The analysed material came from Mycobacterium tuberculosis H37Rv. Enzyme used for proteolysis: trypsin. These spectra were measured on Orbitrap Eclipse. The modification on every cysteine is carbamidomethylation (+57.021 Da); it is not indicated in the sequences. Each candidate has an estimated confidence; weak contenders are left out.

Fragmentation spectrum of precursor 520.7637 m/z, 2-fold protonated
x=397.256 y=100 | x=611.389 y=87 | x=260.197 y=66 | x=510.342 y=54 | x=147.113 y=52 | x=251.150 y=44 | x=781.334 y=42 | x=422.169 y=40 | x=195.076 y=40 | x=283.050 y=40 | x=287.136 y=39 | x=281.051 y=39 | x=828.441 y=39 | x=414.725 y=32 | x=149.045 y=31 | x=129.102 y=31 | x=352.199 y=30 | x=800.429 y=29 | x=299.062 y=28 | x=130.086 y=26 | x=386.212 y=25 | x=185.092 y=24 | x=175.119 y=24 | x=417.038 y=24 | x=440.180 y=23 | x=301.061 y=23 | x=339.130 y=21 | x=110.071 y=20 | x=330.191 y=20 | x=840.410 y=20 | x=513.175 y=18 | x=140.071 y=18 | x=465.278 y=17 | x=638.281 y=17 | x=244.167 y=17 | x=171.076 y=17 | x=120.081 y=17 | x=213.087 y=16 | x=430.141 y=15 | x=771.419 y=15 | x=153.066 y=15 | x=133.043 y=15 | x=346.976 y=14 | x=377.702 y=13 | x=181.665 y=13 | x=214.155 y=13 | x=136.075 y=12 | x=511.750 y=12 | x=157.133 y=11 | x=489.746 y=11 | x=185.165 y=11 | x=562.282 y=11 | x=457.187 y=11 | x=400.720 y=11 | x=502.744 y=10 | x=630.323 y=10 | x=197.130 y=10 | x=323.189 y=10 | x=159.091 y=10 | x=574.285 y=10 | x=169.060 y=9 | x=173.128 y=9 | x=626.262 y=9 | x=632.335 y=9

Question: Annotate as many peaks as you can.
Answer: 147.113 -> y1 +K; 260.197 -> y2 +L; 397.256 -> y3 +H; 510.342 -> y4 +I; 611.389 -> y5 +T; 771.419 -> y6 +C; 386.212 -> y6++; 828.441 -> y7 +G; 414.725 -> y7++; 213.087 -> b2 +(pyro)-QT; 430.141 -> b4 +GC; 781.334 -> b7 +TIH; 129.102 -> y1-H2O; 130.086 -> y1-NH3; 377.702 -> y6-NH3++; 195.076 -> b2-H2O; 513.175 -> b5-H2O; 626.262 -> b6-H2O; 185.092 -> a2; 511.750 -> parent-H2O++; 251.150 -> int IH; 352.199 -> int TIH; 110.071 -> immonium H; 133.043 -> immonium C(cam)

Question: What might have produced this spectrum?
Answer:
1. (pyro)-QTGCTIHLK: 99%

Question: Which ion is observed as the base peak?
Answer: The ion y3 gives the peak at m/z 397.256; it corresponds to the last 3 residues (HLK), charge 1+.

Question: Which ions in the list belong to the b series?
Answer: b2, b4 and b7.